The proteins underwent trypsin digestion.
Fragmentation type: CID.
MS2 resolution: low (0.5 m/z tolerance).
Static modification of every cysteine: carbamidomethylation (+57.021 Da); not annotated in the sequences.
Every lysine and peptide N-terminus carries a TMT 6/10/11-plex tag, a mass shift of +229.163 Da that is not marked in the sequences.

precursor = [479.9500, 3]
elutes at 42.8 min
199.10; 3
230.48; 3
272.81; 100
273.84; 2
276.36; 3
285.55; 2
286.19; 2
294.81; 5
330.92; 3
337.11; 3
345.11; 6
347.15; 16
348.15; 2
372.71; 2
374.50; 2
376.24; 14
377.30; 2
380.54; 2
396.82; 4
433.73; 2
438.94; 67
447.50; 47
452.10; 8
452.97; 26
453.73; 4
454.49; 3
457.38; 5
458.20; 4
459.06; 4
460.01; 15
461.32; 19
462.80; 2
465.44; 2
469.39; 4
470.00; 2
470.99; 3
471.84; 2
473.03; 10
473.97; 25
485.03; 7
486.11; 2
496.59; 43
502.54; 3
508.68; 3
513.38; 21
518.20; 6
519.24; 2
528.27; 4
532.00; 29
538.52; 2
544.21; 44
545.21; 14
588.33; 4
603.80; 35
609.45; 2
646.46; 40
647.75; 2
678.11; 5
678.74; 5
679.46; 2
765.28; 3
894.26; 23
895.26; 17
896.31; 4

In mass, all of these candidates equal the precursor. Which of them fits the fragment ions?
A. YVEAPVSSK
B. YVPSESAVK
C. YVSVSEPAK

Best fit: C

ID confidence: 95%
What each peak is: 376.24 [y1], 544.21 [y3], 272.81 [y3 2+], 337.11 [y4 2+], 765.28 [b5], 894.26 [b6], 447.50 [b6 2+], 496.59 [b7 2+], 532.00 [b8 2+], 438.94 [b6-H2O 2+], 377.30 [y1 13C], 545.21 [y3 13C], 895.26 [b6 13C]